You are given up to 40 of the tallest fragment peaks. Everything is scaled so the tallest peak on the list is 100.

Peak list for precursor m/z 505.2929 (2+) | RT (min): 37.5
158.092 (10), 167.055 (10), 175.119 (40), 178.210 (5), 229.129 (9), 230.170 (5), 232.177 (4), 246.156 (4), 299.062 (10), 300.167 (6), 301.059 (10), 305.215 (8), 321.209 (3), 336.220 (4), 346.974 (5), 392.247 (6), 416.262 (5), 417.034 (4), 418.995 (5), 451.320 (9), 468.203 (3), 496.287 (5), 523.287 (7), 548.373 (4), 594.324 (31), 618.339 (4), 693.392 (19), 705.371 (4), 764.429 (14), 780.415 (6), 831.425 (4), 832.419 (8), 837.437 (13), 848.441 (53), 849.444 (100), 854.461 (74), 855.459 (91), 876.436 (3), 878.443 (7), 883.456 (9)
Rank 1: (tmtpro)-M(ox)AAVAAR (prob. 0.98)
Molecular formula: C36[13C]7H77N11[15N]2O12S | Mass error: +0.2 ppm | Cleavages seen: 5 of 6 | Observed mass: 1008.571 Da | Residues whose order the peaks leave open: M1-A2
Assignments: 175.119 -> y1 | 246.156 -> y2 | 416.262 -> y4 | 523.287 -> b2 | 594.324 -> b3 | 693.392 -> b4 | 764.429 -> b5 | 158.092 -> y1-17 | 229.129 -> y2-17 | 300.167 -> y3-17 | 496.287 -> p-18^2 | 305.215 -> tag ion

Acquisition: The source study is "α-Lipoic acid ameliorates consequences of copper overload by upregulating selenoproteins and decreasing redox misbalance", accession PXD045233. Sample organism: Mus musculus. Recorded for this sample: strain: 3T3-L1; material: preadipocytes; method: TMTpro labelling, no fractionation. Proteins were cut into peptides with trypsin. Fragmentation used: HCD.